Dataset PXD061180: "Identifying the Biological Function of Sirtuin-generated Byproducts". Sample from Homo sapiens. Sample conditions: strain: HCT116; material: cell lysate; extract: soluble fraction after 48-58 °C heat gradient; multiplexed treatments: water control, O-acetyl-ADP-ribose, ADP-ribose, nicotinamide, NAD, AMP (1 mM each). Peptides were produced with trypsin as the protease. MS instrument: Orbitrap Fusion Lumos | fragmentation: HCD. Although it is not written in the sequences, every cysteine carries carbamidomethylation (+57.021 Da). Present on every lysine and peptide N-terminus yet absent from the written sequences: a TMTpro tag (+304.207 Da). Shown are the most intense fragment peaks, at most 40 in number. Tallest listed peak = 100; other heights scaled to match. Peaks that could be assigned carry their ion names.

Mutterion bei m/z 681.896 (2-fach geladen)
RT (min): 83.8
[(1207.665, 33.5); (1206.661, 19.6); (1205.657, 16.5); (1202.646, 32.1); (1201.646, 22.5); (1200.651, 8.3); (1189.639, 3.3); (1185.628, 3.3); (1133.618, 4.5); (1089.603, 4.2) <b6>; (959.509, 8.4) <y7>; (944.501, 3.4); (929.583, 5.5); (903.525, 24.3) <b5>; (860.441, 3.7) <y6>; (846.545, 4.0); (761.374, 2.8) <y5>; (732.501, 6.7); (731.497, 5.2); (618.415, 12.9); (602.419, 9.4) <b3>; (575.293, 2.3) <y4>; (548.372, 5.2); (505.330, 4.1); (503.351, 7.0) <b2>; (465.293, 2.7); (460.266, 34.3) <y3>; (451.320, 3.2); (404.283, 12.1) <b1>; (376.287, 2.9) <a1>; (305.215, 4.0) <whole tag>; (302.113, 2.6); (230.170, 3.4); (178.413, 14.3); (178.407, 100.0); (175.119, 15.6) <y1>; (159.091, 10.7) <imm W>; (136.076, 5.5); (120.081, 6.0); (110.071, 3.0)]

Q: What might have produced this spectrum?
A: VVVWDWVR
Reliability: 99%

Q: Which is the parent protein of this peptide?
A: DDB1- and CUL4-associated factor 8 (DCAF8, Q5TAQ9), residues 217 to 224.